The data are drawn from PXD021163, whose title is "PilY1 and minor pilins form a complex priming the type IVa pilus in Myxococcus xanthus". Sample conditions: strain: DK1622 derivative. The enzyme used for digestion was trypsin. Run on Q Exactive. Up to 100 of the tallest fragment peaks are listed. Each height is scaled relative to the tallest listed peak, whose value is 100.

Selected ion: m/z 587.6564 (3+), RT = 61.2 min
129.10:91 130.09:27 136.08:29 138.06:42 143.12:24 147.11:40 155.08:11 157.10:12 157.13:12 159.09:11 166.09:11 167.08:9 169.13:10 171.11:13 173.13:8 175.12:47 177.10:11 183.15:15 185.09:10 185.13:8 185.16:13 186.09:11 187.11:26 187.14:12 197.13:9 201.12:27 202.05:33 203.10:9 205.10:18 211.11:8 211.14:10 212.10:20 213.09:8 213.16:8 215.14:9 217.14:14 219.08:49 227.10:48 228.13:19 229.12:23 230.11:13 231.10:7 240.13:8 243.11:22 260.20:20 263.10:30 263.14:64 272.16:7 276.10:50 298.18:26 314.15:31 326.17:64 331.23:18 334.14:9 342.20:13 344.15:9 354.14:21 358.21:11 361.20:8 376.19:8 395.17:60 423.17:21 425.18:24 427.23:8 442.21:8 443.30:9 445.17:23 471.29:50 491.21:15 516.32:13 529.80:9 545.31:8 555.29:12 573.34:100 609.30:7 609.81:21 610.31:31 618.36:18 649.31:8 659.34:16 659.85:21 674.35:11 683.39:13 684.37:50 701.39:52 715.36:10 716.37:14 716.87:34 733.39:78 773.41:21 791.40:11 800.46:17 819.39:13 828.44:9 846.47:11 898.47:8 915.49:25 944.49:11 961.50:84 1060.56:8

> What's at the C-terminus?
Lysine, K.

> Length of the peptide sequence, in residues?
17 residues long.

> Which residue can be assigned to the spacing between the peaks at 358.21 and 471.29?
The residue mass of leucine or isoleucine (L/I) is 113.08, which matches the gap of 113.08.

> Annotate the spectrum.
| m/z | ion |
|---|---|
| 147.11 | y1 +K |
| 260.20 | y2 +I |
| 331.23 | y3 +A |
| 516.32 | y5 +GQ |
| 573.34 | y6 +G |
| 701.39 | y7 +Q |
| 800.46 | y8 +V |
| 915.49 | y9 +D |
| 773.41 | y15^2 |
| 358.21 | b4 |
| 471.29 | b5 +I |
| 618.36 | b6 +F |
| 733.39 | b7 +D |
| 846.47 | b8 +I |
| 961.50 | b9 +D |
| 1060.56 | b10 +V |
| 129.10 | y1-H2O |
| 130.09 | y1-NH3 |
| 684.37 | y7-NH3 |
| 898.47 | y9-NH3 |
| 443.30 | a5 |
| 212.10 | internal SAA-H2O |
| 230.11 | internal SAA |
| 243.11 | internal QGG |
| 314.15 | internal GGQA |
| 344.15 | internal DID |
| 376.19 | internal IFD |
| 491.21 | internal FDID |

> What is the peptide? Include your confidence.
KSAAIFDIDVQGGQAIK - 99%